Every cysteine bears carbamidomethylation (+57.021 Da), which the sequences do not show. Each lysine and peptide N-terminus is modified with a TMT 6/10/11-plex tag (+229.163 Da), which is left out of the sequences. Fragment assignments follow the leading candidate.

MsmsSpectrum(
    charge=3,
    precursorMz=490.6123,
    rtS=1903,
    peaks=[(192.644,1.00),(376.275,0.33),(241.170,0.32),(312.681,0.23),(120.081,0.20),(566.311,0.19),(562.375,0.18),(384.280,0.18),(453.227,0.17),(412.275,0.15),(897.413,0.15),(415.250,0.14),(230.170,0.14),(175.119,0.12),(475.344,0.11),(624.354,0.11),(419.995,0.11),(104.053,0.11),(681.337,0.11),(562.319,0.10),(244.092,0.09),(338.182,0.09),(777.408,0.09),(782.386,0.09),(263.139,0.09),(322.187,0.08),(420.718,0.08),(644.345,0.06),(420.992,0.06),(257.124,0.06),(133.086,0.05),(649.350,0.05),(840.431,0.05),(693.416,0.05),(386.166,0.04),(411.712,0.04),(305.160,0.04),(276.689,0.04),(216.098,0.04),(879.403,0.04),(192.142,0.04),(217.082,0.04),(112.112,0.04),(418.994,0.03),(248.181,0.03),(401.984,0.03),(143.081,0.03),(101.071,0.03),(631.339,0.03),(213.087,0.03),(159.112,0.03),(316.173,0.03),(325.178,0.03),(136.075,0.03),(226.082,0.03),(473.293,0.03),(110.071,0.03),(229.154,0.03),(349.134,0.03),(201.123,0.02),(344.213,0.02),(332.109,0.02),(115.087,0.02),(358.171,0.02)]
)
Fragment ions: [(376.275, "y1"), (120.081, "Imm-F"), (562.375, "y3"), (415.250, "b2"), (230.170, "tag ion"), (475.344, "y2"), (104.053, "Imm-M"), (562.319, "b3"), (777.408, "b5"), (649.350, "b4"), (693.416, "y4"), (101.071, "Imm-Q"), (631.339, "b4-H2O"), (344.213, "b1")]
Putative IDs:
  NAFSQMSVK (0.99)
PTMs: only the fixed ones | Precursor mass error: +2.5 ppm | Intensity explained: 26% | Backbone bonds with an ion: 8 of 8 | Order not shown by the fragments: none

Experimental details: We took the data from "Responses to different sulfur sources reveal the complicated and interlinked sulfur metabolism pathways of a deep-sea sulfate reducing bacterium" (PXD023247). The sample analysed here came from Oceanidesulfovibrio marinus. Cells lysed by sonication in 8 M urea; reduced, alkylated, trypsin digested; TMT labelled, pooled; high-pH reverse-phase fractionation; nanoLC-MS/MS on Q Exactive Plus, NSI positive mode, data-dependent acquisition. The peptides come from proteins digested with trypsin. Fragment spectra were generated by HCD and measured on Q Exactive Plus.